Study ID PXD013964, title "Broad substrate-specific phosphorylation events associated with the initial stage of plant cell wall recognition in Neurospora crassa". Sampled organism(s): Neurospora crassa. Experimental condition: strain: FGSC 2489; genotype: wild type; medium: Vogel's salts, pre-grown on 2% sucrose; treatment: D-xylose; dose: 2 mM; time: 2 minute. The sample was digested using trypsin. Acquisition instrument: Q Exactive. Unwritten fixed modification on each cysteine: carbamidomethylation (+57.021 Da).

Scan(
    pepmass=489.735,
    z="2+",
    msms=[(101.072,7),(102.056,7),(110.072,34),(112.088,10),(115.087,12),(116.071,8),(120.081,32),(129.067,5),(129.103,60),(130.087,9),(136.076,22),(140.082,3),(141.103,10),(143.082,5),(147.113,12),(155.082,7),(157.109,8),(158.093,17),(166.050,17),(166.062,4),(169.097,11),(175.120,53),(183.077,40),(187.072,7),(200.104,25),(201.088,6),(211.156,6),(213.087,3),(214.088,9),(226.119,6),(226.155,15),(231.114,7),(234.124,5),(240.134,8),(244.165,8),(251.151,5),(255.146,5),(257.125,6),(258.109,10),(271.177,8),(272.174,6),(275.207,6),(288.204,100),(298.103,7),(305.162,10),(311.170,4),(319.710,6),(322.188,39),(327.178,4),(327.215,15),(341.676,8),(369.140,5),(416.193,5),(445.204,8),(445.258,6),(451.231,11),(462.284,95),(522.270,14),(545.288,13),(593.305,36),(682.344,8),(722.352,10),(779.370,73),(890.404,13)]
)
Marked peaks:
- 175.120: y1 +R
- 322.188: y2 +F
- 451.231: y3 +E
- 522.270: y4 +A
- 593.305: y5 +A
- 722.352: y6 +E
- 779.370: y7 +G
- 200.104: b2 +AQ
- 257.125: b3 +G
- 157.109: y1-18
- 158.093: y1-17
- 305.162: y2-17
- 890.404: y8-17
- 183.077: b2-17
- 369.140: b4-17
- 258.109: int. GEA
- 101.072: Q immonium
- 102.056: E immonium
- 112.088: R-17 immonium
- 120.081: F immonium
Proposed peptide: AQGEAAEFR (confidence 99%)
Modified residues: none | Elemental formula: C41H63N13O15 | Theoretical neutral mass: 977.4567 Da | Cleavages seen: 7 of 8 | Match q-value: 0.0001 | Precursor neutral mass: 977.455 Da | Residues whose order the peaks leave open: A1-Q2